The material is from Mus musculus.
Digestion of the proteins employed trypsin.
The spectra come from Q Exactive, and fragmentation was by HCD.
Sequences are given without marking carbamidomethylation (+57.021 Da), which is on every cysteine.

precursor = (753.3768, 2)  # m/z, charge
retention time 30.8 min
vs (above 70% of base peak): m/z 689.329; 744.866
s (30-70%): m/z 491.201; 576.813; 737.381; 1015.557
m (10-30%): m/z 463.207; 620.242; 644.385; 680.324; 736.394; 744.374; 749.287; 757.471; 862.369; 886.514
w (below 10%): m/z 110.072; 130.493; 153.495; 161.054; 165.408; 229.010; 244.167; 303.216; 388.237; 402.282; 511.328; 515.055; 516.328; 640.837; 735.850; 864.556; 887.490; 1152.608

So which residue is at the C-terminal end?
Lysine, symbol K.

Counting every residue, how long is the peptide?
The peptide has 12 residues.

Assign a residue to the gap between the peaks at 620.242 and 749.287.
The peaks are 129.045 apart, matching glutamate (E) with residue mass 129.043.

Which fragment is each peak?
303.216 [y(2) +RK] | 402.282 [y(3) +V] | 516.328 [y(4) +N] | 644.385 [y(5) +Q] | 757.471 [y(6) +L] | 886.514 [y(7) +E] | 1015.557 [y(8) +E] | 1152.608 [y(9) +H] | 576.813 [y(9)²⁺] | 640.837 [y(10)²⁺ +Q] | 491.201 [b(4)] | 620.242 [b(5) +E] | 749.287 [b(6) +E] | 862.369 [b(7) +L] | 680.324 [b(11)²⁺] | 463.207 [a(4)] | 744.374 [prec-H2O²⁺] | 744.866 [prec-NH3²⁺] | 110.072 [imm(H)]

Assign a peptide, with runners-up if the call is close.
{"[Gln->pyro-Glu]-QNQHEELQNVRK": "99%"}

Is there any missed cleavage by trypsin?
Cleavage did not occur after R11; the total is 1.

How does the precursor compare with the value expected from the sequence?
Error in ppm: +0.5 (calculated m/z 753.3764).

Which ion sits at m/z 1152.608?
Peak at m/z 1152.608, assigned y(9): the last 9 residues (HEELQNVRK), charge 1+.